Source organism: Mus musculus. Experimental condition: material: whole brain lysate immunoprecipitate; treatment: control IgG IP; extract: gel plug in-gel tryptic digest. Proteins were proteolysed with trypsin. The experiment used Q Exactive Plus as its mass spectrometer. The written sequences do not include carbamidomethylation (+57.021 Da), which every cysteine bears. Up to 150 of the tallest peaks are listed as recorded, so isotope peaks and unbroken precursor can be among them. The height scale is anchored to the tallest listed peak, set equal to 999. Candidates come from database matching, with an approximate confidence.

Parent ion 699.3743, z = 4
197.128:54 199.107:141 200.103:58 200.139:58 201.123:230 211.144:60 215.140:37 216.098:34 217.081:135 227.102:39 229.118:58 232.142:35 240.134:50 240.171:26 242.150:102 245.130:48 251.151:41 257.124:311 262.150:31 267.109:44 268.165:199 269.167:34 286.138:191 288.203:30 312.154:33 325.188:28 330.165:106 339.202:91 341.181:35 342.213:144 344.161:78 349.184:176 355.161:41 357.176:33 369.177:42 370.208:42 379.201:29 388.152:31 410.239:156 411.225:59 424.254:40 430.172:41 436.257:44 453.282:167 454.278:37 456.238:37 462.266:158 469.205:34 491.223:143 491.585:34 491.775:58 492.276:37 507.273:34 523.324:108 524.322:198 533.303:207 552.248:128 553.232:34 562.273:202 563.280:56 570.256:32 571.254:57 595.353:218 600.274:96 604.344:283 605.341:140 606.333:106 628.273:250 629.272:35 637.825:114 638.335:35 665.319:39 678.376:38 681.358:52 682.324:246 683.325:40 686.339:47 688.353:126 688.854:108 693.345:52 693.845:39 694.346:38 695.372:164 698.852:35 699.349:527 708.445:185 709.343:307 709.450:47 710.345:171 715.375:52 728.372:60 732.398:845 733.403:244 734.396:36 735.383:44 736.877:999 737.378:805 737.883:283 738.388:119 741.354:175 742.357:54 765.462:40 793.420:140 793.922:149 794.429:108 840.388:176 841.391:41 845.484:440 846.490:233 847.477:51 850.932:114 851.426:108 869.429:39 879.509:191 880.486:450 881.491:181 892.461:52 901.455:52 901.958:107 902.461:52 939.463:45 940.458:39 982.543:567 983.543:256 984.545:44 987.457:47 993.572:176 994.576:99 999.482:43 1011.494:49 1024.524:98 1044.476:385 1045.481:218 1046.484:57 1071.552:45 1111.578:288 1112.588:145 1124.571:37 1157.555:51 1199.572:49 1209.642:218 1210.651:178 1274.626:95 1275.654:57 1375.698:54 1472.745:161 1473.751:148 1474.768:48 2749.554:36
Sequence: GKPAVAALGDLTDLPTYEHIQAALSSR - 0.99
Modifications: none
Formula: C123H200N34O40
Monoisotopic mass: 2793.4661 Da
Matched intensity: 67%
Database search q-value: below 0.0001
Protein: Mitochondrial-processing peptidase subunit alpha (Pmpca, Q9DC61)
Ion assignments: [(197.128, "int. LT-18"), (199.107, "int. PT"), (200.103, "int. QA"), (201.123, "int. LS"), (211.144, "int. LP"), (215.140, "int. LT"), (217.081, "int. TD"), (229.118, "int. DL"), (242.150, "int. IQ"), (251.151, "int. HI"), (262.150, "y2"), (267.109, "int. EH"), (268.165, "int. PAV"), (269.167, "int. PAV iso1"), (286.138, "int. LGD"), (312.154, "int. DLT-18"), (330.165, "int. DLT"), (339.202, "int. PAVA"), (349.184, "y3"), (357.176, "int. ALGD"), (410.239, "int. PAVAA"), (430.172, "int. YEH"), (436.257, "b5-17"), (453.282, "b5"), (462.266, "y4"), (491.585, "y13^3+"), (491.775, "y9^2+"), (492.276, "y9^2+ iso1"), (523.324, "int. PAVAAL"), (524.322, "b6"), (533.303, "y5"), (595.353, "b7"), (604.344, "y6"), (605.341, "y6 iso1"), (628.273, "int. PTYEH"), (629.272, "int. PTYEH iso1"), (637.825, "y11^2+"), (688.353, "y12^2+"), (688.854, "y12^2+ iso1"), (708.445, "b8"), (709.450, "b8 iso1"), (715.375, "y7-17"), (728.372, "y13-17^2+"), (732.398, "y7"), (733.403, "y7 iso1"), (736.877, "y13^2+"), (737.378, "y13^2+ iso1"), (737.883, "y13^2+ iso2"), (738.388, "y13^2+ iso3"), (741.354, "int. PTYEHI"), (742.357, "int. PTYEHI iso1"), (765.462, "b9"), (793.420, "y14^2+"), (793.922, "y14^2+ iso1"), (794.429, "y14^2+ iso2"), (845.484, "y8"), (846.490, "y8 iso1"), (850.932, "y15^2+"), (880.486, "b10"), (881.491, "b10 iso1"), (892.461, "y16-18^2+"), (901.455, "y16^2+"), (901.958, "y16^2+ iso1"), (902.461, "y16^2+ iso2"), (982.543, "y9"), (983.543, "y9 iso1"), (984.545, "y9 iso2"), (993.572, "b11"), (994.576, "b11 iso1"), (1111.578, "y10"), (1112.588, "y10 iso1"), (1209.642, "b13"), (1210.651, "b13 iso1"), (1375.698, "y12"), (1472.745, "y13"), (1473.751, "y13 iso1")]